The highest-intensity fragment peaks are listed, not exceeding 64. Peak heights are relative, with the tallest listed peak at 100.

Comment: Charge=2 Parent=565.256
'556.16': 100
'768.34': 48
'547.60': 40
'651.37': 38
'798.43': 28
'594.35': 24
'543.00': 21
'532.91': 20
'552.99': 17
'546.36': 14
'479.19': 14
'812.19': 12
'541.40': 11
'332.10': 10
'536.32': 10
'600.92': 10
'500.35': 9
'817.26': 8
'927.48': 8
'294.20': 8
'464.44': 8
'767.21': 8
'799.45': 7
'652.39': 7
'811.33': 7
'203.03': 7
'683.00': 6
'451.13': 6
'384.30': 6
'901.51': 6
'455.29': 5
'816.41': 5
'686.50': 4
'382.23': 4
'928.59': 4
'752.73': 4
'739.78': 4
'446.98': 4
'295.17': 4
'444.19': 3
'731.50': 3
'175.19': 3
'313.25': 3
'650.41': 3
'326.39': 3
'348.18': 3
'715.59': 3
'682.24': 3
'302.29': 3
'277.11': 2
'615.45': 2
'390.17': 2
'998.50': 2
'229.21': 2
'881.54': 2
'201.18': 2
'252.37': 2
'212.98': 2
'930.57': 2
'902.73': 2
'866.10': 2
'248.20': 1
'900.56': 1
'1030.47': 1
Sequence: MAEFGPDSGGR[Label:13C(6)]
Estimated probability: 99%
Modified residues: a heavy SILAC label on R11 | Formula: C40[13C]6H70N14O17S | Monoisotopic mass: 1128.4965 Da | Share of listed intensity explained: 47% | Cleavages seen: 6 of 10 | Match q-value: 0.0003 | From protein: YEATS domain-containing protein 4 (YEATS4, O95619) | Observed mass: 1128.497 Da
Fragment annotation: 382.23 -> y4, 594.35 -> y6, 651.37 -> y7, 326.39 -> y7++, 798.43 -> y8, 927.48 -> y9, 464.44 -> y9++, 998.50 -> y10, 203.03 -> b2, 332.10 -> b3, 479.19 -> b4, 536.32 -> b5, 615.45 -> b6-H2O, 817.26 -> b8-H2O, 175.19 -> a2, 556.16 -> parent-H2O++, 652.39 -> y7 M+1, 799.45 -> y8 M+1, 928.59 -> y9 M+1

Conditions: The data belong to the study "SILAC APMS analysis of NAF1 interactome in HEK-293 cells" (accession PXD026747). organism=Homo sapiens. The protease used was trypsin. Mass spectrometer used: LTQ Orbitrap Elite. MS2 resolution: low (0.5 m/z tolerance).